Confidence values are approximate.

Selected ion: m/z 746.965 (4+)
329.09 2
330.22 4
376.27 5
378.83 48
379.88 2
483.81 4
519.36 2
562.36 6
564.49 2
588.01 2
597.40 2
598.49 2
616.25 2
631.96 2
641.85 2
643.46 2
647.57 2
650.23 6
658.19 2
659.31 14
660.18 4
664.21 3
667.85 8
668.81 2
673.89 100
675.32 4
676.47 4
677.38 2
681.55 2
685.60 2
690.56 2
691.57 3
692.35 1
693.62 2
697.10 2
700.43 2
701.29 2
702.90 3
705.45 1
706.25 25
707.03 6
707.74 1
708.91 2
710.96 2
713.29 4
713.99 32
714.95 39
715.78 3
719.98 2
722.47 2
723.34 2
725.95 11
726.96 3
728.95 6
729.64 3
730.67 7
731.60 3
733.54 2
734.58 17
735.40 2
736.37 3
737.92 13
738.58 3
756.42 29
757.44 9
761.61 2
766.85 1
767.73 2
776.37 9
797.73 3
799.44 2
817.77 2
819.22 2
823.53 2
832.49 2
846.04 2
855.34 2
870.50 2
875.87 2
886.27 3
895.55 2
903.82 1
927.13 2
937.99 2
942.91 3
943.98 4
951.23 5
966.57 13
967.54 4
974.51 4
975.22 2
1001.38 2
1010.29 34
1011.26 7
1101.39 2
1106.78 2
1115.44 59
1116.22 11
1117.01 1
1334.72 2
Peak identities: y3++ = 330.22; y1 = 376.27; y4++ = 378.83; y6++ = 483.81; y2 = 562.36; y3 = 659.31; y3 isotope = 660.18; b14+++ = 673.89; b15+++ = 706.25; b16-H2O+++ = 737.92; y4 = 756.42; y4 isotope = 757.44; b17+++ = 776.37; y6 = 966.57; b13++ = 974.51; b14++ = 1010.29; b16++ = 1115.44
Leading candidate: [TMT6plex]-VPK[TMT6plex]PSTK[TMT6plex]PAPVGTAPLPPWK[TMT6plex] 99%
Mods: a TMT 6/10/11-plex tag on the N-terminus, a TMT 6/10/11-plex tag on K3, a TMT 6/10/11-plex tag on K7 and a TMT 6/10/11-plex tag on K20
Calculated monoisotopic mass: 2983.8398 Da
Share of listed intensity explained: 55%
Cleavages seen: 7 of 19
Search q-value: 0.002
Protein match: Zyxin (Zyx, D4A7U1)
Taxon: Rattus norvegicus
Neutral mass: 2983.831 Da
Peptide ends: one end was not made by the enzyme
Stretches of unproven order: V1-T13

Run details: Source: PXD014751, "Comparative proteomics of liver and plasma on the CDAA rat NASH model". The specimen is from Rattus norvegicus. The sample: strain: Han Wistar (RjHan:WI); time: 12 weeks on diet; diet: CDAA and CSAA animals mixed in one TMT plex. Proteins were cut into peptides with trypsin. Acquisition details: instrument Orbitrap Fusion Lumos, fragmentation CID. Fragment tolerance: 0.5 m/z.